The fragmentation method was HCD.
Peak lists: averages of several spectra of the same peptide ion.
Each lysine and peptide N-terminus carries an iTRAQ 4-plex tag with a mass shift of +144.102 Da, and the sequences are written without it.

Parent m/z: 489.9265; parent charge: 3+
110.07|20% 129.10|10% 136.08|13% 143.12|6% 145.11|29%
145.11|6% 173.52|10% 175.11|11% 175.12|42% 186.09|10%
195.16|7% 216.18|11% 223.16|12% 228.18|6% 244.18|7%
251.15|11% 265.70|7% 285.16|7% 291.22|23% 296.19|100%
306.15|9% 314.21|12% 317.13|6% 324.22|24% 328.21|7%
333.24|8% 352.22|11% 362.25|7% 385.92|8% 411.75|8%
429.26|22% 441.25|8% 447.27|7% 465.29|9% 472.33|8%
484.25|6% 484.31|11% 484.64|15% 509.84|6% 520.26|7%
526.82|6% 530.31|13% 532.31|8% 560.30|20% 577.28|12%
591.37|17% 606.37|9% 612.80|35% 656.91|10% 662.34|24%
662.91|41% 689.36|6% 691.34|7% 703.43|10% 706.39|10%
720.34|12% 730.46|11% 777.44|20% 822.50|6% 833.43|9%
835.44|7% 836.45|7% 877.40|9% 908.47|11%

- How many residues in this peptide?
  The peptide is 11 residues long.

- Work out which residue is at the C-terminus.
  R, that is, arginine.

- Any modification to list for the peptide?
  None to report.

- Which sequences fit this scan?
  1. VANMMADSGKR (99%)

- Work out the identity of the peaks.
  145.11 [whole tag], 175.12 [y1], 216.18 [a1], 244.18 [b1], 296.19 [y4++], 317.13 [int. ANM], 429.26 [b3], 484.25 [precursor-NH3+++], 520.26 [y8++], 532.31 [a4], 560.30 [b4], 577.28 [y9++], 591.37 [y4], 612.80 [y10++], 689.36 [y5-NH3], 691.34 [b5], 706.39 [y5], 777.44 [y6], 877.40 [b7], 908.47 [y7]

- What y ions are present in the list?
  y1, y4, y5, y6, y7, y8, y9 and y10.